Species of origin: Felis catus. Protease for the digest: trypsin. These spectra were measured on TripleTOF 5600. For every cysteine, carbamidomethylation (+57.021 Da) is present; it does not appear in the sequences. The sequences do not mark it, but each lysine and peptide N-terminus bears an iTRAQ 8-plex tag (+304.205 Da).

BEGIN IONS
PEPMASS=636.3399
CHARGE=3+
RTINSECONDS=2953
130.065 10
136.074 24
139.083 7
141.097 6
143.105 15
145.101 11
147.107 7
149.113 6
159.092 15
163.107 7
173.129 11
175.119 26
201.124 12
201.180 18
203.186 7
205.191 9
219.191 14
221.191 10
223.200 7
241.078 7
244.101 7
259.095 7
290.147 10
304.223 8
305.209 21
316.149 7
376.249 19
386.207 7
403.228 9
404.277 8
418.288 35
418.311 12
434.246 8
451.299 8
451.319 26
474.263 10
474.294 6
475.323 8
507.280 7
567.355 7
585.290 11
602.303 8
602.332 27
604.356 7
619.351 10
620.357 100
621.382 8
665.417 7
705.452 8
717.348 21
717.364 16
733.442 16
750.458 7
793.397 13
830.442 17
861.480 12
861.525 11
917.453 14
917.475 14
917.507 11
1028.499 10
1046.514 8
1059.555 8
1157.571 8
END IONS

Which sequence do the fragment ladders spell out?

The precursor at m/z 636.3399, charge 3+, has a neutral mass of 1905.998 Da.

y series (read from the C-terminus; start 19.018, water plus a proton):
y1 175.119: +156.101 = R
y2 290.147: +115.028 = D
y3 403.228: +113.081 = L/I
y4 474.263: +71.035 = A
y5 602.332: +128.069 = Q
y6 717.348: +115.016 = D
y7 830.442: +113.094 = L/I
y8 917.475: +87.033 = S
y9 1046.514: +129.039 = E
Remainder from the last y ion to MH+: 860.49 = a gap that this step does not resolve

The b-ion series, read from the N-terminus, with a start of 1.007 (one proton):
b1 418.288: +417.281 = L/I with the terminal +304.21
b3 620.357: +202.069 = perhaps A + M, or D + S (order unknown)
b4 733.442: +113.085 = L/I

b 733.442 plus y 1046.514 differs from the neutral mass plus two protons by 128.06 = Q

That gives L{202.069}LQESLDQALDR; these steps do not settle the rest. Each L may be isoleucine.

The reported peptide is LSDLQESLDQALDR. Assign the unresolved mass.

202.069: SD, 202.059 by calculation
The peptide's calculated mass is 1905.995 Da.

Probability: 99%
Ions assigned: 175.119 = y1 | 290.147 = y2 | 316.149 = internal SDL | 386.207 = y3-NH3 | 403.228 = y3 | 418.288 = b1 | 474.263 = y4 | 585.290 = y5-NH3 | 602.332 = y5 | 620.357 = b3 | 705.452 = a4 | 717.348 = y6 | 733.442 = b4 | 830.442 = y7 | 917.475 = y8 | 1028.499 = y9-H2O | 1046.514 = y9 | 1059.555 = b7-H2O